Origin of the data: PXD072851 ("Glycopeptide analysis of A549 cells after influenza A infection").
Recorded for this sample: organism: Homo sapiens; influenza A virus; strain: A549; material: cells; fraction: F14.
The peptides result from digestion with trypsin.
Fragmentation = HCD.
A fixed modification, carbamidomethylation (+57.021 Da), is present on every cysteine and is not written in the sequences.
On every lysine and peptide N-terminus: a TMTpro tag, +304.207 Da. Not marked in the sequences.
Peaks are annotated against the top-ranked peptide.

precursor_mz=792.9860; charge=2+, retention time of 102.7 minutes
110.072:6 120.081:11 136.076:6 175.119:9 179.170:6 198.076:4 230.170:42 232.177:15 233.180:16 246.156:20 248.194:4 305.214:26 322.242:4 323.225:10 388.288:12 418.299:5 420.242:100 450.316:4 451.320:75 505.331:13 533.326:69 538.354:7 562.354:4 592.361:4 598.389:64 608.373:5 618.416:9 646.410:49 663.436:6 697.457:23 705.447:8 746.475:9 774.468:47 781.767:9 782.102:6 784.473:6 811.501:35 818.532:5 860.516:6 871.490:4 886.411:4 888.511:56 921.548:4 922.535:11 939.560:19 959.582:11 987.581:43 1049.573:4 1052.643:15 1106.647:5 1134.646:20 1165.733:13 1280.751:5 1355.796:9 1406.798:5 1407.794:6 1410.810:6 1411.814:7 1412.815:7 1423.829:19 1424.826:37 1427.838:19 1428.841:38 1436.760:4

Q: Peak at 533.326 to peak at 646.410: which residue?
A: Gap 113.084: leucine or isoleucine (L/I), residue mass 113.084.

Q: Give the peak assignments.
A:
451.320 → y1
598.389 → y2
697.457 → y3
811.501 → y4
939.560 → y5
1052.643 → y6
1165.733 → y7
420.242 → b1
533.326 → b2
646.410 → b3
774.468 → b4
888.511 → b5
987.581 → b6
1134.646 → b7
922.535 → y5-NH3
871.490 → b5-NH3
505.331 → a2
618.416 → a3
746.475 → a4
860.516 → a5
959.582 → a6
1106.647 → a7
784.473 → prec-NH3++
120.081 → Imm-F
305.214 → intact tag

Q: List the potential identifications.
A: DILQNVFK, probability 99%

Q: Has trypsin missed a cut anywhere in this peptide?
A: None were missed.